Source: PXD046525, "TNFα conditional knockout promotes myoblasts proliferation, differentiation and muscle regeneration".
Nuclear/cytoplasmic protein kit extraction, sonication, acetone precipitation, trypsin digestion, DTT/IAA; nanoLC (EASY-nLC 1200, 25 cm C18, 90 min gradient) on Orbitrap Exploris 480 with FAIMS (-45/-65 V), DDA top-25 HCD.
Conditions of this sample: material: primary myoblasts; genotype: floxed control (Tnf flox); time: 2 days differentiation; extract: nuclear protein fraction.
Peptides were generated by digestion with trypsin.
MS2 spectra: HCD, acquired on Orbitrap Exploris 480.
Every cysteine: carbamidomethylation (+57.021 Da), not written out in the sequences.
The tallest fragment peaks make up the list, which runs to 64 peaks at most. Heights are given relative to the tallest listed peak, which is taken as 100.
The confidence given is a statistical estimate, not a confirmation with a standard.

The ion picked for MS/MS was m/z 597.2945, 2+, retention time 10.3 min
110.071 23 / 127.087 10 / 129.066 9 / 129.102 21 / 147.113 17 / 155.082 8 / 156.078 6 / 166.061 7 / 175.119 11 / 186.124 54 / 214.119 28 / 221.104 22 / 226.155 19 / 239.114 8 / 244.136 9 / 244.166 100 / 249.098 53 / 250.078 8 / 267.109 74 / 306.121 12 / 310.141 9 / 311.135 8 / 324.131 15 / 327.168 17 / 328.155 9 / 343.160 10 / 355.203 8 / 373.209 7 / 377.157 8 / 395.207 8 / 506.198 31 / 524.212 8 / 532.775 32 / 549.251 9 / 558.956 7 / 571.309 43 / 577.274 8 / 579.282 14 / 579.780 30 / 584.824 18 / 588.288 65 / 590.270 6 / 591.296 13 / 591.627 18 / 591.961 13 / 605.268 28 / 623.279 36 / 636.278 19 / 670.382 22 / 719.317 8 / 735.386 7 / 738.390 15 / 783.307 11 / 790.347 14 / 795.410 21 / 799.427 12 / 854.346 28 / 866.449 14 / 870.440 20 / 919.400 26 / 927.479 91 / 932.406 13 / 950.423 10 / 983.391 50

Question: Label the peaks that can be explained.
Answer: 147.11 [y1] | 244.17 [y2] | 373.21 [y3] | 571.31 [y5] | 670.38 [y6] | 799.43 [y7] | 927.48 [y9] | 532.78 [y10 2+] | 267.11 [b2] | 324.13 [b3] | 524.21 [b5] | 623.28 [b6] | 950.42 [b9] | 129.10 [y1-H2O] | 226.16 [y2-H2O] | 355.20 [y3-H2O] | 249.10 [b2-H2O] | 306.12 [b3-H2O] | 377.16 [b4-H2O] | 506.20 [b5-H2O] | 605.27 [b6-H2O] | 932.41 [b9-H2O] | 239.11 [a2] | 588.29 [p-H2O 2+] | 129.07 [int GA] | 110.07 [immonium H]

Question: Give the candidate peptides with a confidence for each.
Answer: EHGAEVPTEPK 0.99